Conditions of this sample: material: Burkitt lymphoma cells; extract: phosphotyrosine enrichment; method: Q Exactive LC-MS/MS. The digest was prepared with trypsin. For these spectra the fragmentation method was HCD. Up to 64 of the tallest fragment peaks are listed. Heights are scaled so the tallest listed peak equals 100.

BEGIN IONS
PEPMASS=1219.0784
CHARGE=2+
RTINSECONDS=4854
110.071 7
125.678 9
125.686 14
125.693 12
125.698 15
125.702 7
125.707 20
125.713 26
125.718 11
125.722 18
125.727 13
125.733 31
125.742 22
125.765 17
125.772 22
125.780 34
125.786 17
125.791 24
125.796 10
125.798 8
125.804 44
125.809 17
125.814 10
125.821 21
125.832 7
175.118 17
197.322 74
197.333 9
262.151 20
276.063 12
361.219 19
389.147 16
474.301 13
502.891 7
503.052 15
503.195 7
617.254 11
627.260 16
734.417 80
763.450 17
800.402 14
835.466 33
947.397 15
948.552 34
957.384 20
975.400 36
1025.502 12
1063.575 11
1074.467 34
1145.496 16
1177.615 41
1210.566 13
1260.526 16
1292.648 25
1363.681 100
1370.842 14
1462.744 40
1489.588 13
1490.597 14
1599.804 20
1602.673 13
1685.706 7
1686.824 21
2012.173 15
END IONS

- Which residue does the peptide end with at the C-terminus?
  R, arginine.

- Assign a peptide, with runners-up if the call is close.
  LC[+57.0215]DFGSASHVADNDITPYLVSR
Match probability: 99%

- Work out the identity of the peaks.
  Imm-H = 110.071; y1 = 175.118; y2 = 262.151; internal C[+57.0215]D = 276.063; y3 = 361.219; b3 = 389.147; y4 = 474.301; y6 = 734.417; y14++ = 800.402; y7 = 835.466; a9 = 947.397; y8 = 948.552; b9-H2O = 957.384; b9 = 975.400; y9 = 1063.575; b10 = 1074.467; b11 = 1145.496; y10 = 1177.615; prec-NH3++ = 1210.566; b12 = 1260.526; y11 = 1292.648; y12 = 1363.681; y13 = 1462.744; b14 = 1489.588; b14 M+1 = 1490.597; y14 = 1599.804; b15 = 1602.673; b16-H2O = 1685.706; y15 = 1686.824

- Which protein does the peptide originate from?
  Serine/threonine-protein kinase PRP4 homolog (PRP4K, Q13523), residues 832 to 853.

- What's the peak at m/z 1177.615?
  Peak m/z 1177.615 -> y10: the last 10 residues (NDITPYLVSR), charge 1+.